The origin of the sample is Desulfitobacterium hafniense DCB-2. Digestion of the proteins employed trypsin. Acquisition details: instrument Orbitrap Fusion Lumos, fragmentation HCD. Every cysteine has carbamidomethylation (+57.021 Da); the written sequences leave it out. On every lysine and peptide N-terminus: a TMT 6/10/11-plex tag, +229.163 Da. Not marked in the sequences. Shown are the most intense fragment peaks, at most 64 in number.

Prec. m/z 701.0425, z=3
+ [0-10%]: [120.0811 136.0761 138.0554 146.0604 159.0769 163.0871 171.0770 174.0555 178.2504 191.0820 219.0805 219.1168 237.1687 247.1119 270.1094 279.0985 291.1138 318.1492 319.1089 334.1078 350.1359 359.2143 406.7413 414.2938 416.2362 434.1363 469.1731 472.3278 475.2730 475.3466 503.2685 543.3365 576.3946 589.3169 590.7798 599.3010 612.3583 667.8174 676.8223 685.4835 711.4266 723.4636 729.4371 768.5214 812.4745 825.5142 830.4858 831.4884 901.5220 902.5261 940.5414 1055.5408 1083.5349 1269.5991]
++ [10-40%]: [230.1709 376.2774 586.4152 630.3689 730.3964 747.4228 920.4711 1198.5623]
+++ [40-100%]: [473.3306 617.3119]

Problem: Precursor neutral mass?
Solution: Neutral mass: 2100.106 Da; formula: (m/z − 1.00728) × 3.

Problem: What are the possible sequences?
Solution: EGSNIW[+3.9949]YDAM[+15.9949]VIPK
Confidence in the match: 90%
Not ruled out: none

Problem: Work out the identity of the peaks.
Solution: immonium Y at 136.0761 | int. AM[+15.9949] at 219.0805 | int. M[+15.9949]V-CO at 219.1168 | intact tag at 230.1709 | y(2)++ at 237.1687 | int. M[+15.9949]V at 247.1119 | int. YD at 279.0985 | int. AM[+15.9949]V at 318.1492 | int. DAM[+15.9949] at 334.1078 | int. YDA at 350.1359 | b(1)+ at 359.2143 | y(1)+ at 376.2774 | b(2)+ at 416.2362 | int. W[+3.9949]YD at 469.1731 | y(2)+ at 473.3306 | a(3)+ at 475.2730 | b(3)+ at 503.2685 | y(3)+ at 586.4152 | a(4)+ at 589.3169 | b(4)-H2O+ at 599.3010 | b(4)+ at 617.3119 | y(4)+ at 685.4835 | b(5)+ at 730.3964 | y(5)-CH4SO+ at 768.5214 | b(6)+ at 920.4711 | a(7)+ at 1055.5408 | b(7)+ at 1083.5349 | b(8)+ at 1198.5623 | b(9)+ at 1269.5991

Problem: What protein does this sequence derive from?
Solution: Extracellular solute-binding protein family 1 (Dhaf_2583, B8FVA1), residues 252 to 265.